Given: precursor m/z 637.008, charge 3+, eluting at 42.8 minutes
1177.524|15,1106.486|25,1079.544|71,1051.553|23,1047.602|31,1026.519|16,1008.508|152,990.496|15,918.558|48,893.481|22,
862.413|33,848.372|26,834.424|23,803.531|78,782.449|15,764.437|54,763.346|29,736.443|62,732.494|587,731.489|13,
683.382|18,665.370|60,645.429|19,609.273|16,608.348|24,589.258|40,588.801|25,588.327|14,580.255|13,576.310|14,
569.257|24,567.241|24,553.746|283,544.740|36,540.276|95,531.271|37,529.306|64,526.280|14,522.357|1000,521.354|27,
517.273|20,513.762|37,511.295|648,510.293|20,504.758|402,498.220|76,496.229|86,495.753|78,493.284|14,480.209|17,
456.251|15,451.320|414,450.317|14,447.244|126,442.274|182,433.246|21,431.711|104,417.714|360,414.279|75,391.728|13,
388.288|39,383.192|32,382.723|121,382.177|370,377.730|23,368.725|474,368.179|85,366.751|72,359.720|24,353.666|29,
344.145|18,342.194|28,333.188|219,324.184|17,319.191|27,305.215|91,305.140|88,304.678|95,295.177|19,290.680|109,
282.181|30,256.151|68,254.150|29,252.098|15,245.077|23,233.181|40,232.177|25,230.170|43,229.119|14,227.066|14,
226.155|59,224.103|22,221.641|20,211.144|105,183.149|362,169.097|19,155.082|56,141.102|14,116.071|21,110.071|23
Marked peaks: y(1) +K[TMTpro] 451.32; y(2) +A 522.36; y(4) +PI 732.49; y(4)++ 366.75; y(5) +A 803.53; y(6) +D 918.56; y(7) +E 1047.60; b(1) +[TMTpro]-H 442.27; b(1)++ 221.64; b(2) +S[Phospho] 609.27; b(2)++ 305.14; b(3)++ +P 353.67; b(4) +G 763.35; b(4)++ 382.18; b(5) +V 862.41; b(5)++ 431.71; b(6)++ +E 496.23; b(7) +D 1106.49; b(7)++ 553.75; b(8) +A 1177.52; b(2)-H3PO4 511.30; b(2)-H3PO4++ 256.15; b(3)-H3PO4 608.35; b(3)-H3PO4++ 304.68; b(4)-H3PO4 665.37; b(4)-H3PO4++ 333.19; b(5)-H3PO4 764.44; b(5)-H3PO4++ 382.72; b(6)-H3PO4 893.48; b(6)-H3PO4++ 447.24; b(7)-H3PO4 1008.51; b(7)-H3PO4++ 504.76; b(7)-H2O++ 544.74; b(8)-H3PO4 1079.54; b(8)-H3PO4++ 540.28; b(8)-H2O++ 580.26; b(9)-H3PO4++ 588.80; a(1) 414.28; a(5) 834.42; int AP-CO 141.10; int PG 155.08; int AP 169.10; int PI-CO 183.15; int PI 211.14; int ED-H2O 227.07; int VE 229.12; int ED 245.08; int PGV 254.15; int API 282.18; int VED 344.15; int PGVE 383.19; int PGVED 498.22; int PGVEDA 569.26; immonium H 110.07; whole tag 305.22
Peptide: [TMTpro]-HS[Phospho]PGVEDAPIAK[TMTpro]
Reliability: 0.99
Mods: a TMTpro tag on the N-terminus, phosphorylation on S2 and a TMTpro tag on K12 | Calculated mass: 1908.0003 Da | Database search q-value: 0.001 | Source protein: LIM domain and actin-binding protein 1 (LIMA1, Q9UHB6) | Position in protein: 489-500 | Organism: Homo sapiens | Termini: one end was not made by the enzyme | Order taken from the database: P9-I10

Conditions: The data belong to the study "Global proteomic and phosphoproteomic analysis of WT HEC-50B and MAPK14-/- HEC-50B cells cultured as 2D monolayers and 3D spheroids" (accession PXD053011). Species of origin: Homo sapiens. Proteins were digested with trypsin. MS instrument: Orbitrap Exploris 480 | fragmentation: HCD.